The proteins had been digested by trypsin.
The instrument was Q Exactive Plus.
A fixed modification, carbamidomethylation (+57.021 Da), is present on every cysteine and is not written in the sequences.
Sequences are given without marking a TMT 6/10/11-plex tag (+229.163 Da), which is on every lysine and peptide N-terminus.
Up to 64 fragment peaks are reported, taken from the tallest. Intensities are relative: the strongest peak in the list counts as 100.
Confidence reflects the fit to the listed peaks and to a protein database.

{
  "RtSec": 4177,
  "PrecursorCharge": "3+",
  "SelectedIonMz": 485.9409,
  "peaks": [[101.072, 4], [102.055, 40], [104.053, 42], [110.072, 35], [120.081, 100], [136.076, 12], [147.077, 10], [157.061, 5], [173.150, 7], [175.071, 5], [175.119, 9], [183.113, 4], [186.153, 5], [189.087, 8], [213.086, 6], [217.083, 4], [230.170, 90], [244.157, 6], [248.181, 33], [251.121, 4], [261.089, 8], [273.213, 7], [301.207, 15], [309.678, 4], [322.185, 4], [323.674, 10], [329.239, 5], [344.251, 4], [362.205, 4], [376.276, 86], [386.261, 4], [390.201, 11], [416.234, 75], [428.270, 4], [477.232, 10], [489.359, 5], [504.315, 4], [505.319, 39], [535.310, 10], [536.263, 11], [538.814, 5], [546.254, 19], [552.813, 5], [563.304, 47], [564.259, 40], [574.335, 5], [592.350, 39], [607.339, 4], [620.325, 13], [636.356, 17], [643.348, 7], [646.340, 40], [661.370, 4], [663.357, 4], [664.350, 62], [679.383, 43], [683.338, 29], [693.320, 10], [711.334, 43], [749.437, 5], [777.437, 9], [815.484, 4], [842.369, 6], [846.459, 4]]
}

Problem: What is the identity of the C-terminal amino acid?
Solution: It is lysine (K).

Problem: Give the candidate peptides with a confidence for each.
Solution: ADFTLSSEK
Certainty: near certain

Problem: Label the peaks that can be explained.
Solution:
* 102.06 = imm. E
* 120.08 = imm. F
* 147.08 = SS-CO internal
* 157.06 = SS-H2O internal
* 175.07 = SS internal
* 189.09 = SE-CO internal
* 217.08 = SE internal
* 230.17 = cleaved tag
* 244.16 = y2-H2O++
* 273.21 = a1+
* 301.21 = b1+
* 362.21 = FTL internal
* 376.28 = y1+
* 416.23 = b2+
* 477.23 = DFTL internal
* 505.32 = y2+
* 535.31 = a3+
* 563.30 = b3+
* 574.34 = y3-H2O+
* 592.35 = y3+
* 636.36 = a4+
* 646.34 = b4-H2O+
* 661.37 = y4-H2O+
* 664.35 = b4+
* 679.38 = y4+
* 749.44 = a5+
* 777.44 = b5+
* 846.46 = b6-H2O+

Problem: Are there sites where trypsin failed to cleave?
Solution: Missed cleavages: none.

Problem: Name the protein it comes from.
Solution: C4a anaphylatoxin (LOC481722, A0A8P0PB17), residues 225 to 233 (other genes whose proteins hold it: 1).

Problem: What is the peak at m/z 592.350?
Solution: At m/z 592.350 the ion is y3+, which denotes the last 3 residues (SEK), charge 1+.